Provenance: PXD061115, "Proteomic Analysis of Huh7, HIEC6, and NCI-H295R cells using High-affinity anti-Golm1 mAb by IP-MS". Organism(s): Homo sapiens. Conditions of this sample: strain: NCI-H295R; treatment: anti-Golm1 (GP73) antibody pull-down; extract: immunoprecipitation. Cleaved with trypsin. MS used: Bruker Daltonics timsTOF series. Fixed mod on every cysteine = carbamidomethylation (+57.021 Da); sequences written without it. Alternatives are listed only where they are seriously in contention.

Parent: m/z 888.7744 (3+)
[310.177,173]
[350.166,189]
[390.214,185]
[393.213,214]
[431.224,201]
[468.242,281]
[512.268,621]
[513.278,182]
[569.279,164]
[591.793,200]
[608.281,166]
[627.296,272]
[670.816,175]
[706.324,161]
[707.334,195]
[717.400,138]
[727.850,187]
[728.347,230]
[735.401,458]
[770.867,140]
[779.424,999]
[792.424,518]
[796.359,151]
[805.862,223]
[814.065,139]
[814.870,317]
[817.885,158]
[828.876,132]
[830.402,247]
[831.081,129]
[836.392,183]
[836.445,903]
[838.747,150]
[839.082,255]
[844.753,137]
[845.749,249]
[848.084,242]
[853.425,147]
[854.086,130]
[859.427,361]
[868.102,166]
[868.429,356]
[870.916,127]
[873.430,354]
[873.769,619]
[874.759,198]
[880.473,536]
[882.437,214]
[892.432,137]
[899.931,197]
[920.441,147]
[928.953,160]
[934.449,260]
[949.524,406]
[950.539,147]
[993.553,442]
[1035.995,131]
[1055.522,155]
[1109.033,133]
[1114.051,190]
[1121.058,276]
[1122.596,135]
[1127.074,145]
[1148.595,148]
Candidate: TFTVTEKPEVIDASELTPAVTTYK with an aluminium ion in place of three protons (+23.958 Da); the site is not settled
Reliability: about even, 40%
Lower-ranked matches: other (about even, 60%)
Fragment matches:
[310.177,173] <y_2>
[350.166,189] <b_3>
[390.214,185] <y_7++>
[393.213,214] <y_3-H2O>
[431.224,201] <b_4-H2O>
[468.242,281] <?>
[512.268,621] <y_4>
[513.278,182] <?>
[569.279,164] <?>
[591.793,200] <?>
[608.281,166] <?>
[627.296,272] <?>
[670.816,175] <?>
[706.324,161] <?>
[707.334,195] <?>
[717.400,138] <?>
[727.850,187] <?>
[728.347,230] <b_13++>
[735.401,458] <?>
[770.867,140] <?>
[779.424,999] <y_7>
[792.424,518] <?>
[796.359,151] <?>
[805.862,223] <?>
[814.065,139] <?>
[814.870,317] <?>
[817.885,158] <?>
[828.876,132] <?>
[830.402,247] <?>
[831.081,129] <?>
[836.392,183] <b_15++>
[836.445,903] <?>
[838.747,150] <?>
[839.082,255] <?>
[844.753,137] <?>
[845.749,249] <?>
[848.084,242] <?>
[853.425,147] <?>
[854.086,130] <?>
[859.427,361] <?>
[868.102,166] <?>
[868.429,356] <?>
[870.916,127] <?>
[873.430,354] <?>
[873.769,619] <?>
[874.759,198] <?>
[880.473,536] <y_8>
[882.437,214] <?>
[892.432,137] <?>
[899.931,197] <?>
[920.441,147] <y_17-H2O++>
[928.953,160] <?>
[934.449,260] <b_17-H2O++>
[949.524,406] <?>
[950.539,147] <?>
[993.553,442] <y_9>
[1035.995,131] <?>
[1055.522,155] <?>
[1109.033,133] <?>
[1114.051,190] <?>
[1121.058,276] <?>
[1122.596,135] <y_10>
[1127.074,145] <?>
[1148.595,148] <?>